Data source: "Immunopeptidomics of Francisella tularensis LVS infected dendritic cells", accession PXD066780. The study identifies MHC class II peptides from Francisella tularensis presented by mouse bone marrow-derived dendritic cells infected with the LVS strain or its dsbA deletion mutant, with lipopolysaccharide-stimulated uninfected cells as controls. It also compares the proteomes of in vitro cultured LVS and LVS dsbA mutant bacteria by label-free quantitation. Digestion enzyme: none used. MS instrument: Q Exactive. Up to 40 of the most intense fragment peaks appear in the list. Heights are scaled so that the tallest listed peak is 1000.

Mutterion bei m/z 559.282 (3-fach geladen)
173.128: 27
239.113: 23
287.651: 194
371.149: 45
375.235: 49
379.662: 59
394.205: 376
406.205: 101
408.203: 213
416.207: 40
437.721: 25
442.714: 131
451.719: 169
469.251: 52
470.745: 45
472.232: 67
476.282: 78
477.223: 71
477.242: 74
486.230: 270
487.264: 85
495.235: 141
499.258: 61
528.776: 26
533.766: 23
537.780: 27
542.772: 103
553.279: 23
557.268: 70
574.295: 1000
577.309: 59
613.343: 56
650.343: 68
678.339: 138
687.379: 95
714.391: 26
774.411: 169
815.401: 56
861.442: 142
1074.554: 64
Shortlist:
  VC(cam)RVYHSSLPASGRS (0.99)
Modified residues: carbamidomethylation on C2; Molecular formula: C70H114N24O22S; Share of listed intensity explained: 72%; Backbone bonds with an ion: 8 of 14; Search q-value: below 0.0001
Marked peaks: y6++ = 287.651 | y4 = 406.205 | b6++ = 408.203 | b3 = 416.207 | b7-H2O++ = 442.714 | b7++ = 451.719 | internal PASGR = 469.251 | y5 = 477.242 | b8-H2O++ = 486.230 | b8++ = 495.235 | b9-H2O++ = 542.772 | prec-H2O+++ = 553.279 | y6-NH3 = 557.268 | y6 = 574.295 | a5 = 650.343 | b5 = 678.339 | y7 = 687.379 | y8 = 774.411 | b6 = 815.401 | y9 = 861.442